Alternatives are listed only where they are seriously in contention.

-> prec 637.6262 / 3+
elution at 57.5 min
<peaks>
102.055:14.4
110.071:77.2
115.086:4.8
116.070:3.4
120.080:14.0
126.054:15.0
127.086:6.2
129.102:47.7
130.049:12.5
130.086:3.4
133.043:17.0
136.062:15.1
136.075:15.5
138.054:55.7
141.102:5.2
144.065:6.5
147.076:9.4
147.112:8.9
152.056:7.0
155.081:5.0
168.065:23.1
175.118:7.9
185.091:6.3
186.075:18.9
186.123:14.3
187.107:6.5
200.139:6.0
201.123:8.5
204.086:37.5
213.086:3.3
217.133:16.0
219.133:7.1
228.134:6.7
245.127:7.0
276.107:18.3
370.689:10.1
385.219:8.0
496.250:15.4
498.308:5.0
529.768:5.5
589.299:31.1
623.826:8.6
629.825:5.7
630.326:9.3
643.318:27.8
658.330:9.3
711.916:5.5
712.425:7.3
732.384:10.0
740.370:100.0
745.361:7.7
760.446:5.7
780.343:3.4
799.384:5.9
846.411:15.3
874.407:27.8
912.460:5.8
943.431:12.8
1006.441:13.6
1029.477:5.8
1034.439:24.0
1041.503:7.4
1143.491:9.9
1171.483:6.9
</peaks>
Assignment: RVEIC[Carbamidomethyl]SEC[Carbamidomethyl]HPFYTGR
Conf.: very high
Other candidates: none found
Chemical formula: C81H123N25O25S2
Matched intensity: 44%
Backbone bonds with an ion: 10 of 14
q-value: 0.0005
Source protein: Large ribosomal subunit protein bL31 (rpmE, Q03223)
Protein positions: 32-46
Protein's organism: Bacillus subtilis
Specificity: one end was not made by the enzyme
Annotation:
imm E: 102.055
imm H: 110.071
b2-NH3++: 120.080
imm C(cam): 133.043
imm Y: 136.075
y1: 175.118
y6++: 370.689
b3: 385.219
y4: 496.250
b4: 498.308
y5: 643.318
b5: 658.330
y6: 740.370
b6: 745.361
a7: 846.411
b7: 874.407
a8: 1006.441
b8: 1034.439
b9: 1171.483

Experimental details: The biological material was derived from Bacillus subtilis subsp. subtilis str. 168. Conditions of this sample: strain: 168 trp+; material: cells (intracellular proteins); extract: Lys-C digest; method: Q Exactive, HCD. The experiment used HCD for fragmentation.